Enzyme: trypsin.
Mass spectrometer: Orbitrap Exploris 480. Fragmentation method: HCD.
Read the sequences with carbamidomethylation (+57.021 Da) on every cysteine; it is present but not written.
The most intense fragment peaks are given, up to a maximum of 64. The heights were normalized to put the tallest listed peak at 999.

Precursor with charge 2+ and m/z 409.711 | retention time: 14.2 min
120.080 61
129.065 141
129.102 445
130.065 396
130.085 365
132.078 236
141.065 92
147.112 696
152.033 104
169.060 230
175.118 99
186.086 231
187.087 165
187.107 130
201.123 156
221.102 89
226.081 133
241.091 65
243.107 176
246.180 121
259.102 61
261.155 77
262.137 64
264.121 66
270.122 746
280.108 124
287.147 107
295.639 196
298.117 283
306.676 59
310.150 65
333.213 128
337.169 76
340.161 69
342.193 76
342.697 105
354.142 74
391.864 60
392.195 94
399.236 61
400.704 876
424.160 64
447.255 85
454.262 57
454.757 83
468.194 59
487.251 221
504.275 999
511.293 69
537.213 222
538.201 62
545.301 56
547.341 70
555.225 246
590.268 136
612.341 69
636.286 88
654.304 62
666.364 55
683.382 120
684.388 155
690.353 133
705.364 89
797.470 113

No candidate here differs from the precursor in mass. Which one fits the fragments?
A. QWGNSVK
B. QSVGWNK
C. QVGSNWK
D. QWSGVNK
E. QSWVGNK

A. Matches among the b and y ions: 6 for A, 3 for B, 2 for C, 4 for D and 3 for E.

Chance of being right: 99%
Fragment ions:
- 147.112: y1+
- 246.180: y2+
- 333.213: y3+
- 447.255: y4+
- 504.275: y5+
- 690.353: y6+
- 129.102: y1-H2O+
- 130.085: y1-NH3+
- 487.251: y5-NH3+
- 337.169: y6-NH3++
- 298.117: b2-NH3+
- 468.194: b4-H2O+
- 555.225: b5-H2O+
- 287.147: a2+
- 400.704: precursor-H2O++
- 187.107: int. SV
- 241.091: int. GNS-H2O
- 259.102: int. GNS